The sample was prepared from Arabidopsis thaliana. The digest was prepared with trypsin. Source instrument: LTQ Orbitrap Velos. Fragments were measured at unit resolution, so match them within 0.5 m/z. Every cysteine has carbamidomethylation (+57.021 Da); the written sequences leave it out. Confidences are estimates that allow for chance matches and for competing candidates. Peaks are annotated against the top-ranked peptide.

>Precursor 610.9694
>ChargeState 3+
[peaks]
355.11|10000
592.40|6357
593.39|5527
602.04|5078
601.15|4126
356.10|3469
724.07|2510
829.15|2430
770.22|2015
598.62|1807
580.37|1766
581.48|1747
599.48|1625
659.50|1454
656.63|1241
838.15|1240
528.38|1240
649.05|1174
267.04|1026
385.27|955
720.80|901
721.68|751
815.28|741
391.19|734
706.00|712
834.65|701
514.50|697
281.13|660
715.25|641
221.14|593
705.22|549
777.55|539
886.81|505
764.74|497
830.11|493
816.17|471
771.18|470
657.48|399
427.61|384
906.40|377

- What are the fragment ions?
  391.19 y3 +SER
649.05 y5 +EE
906.40 y7 +EQ
659.50 y11++
724.07 y12++ +E
838.15 y14++ +LD
385.27 b3 +RLD
427.61 b7++
656.63 b11++
720.80 b12++ +E
829.15 b14++ or y14-H2O++

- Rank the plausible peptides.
  RLDEALRAEQEESER (very strong, 99%)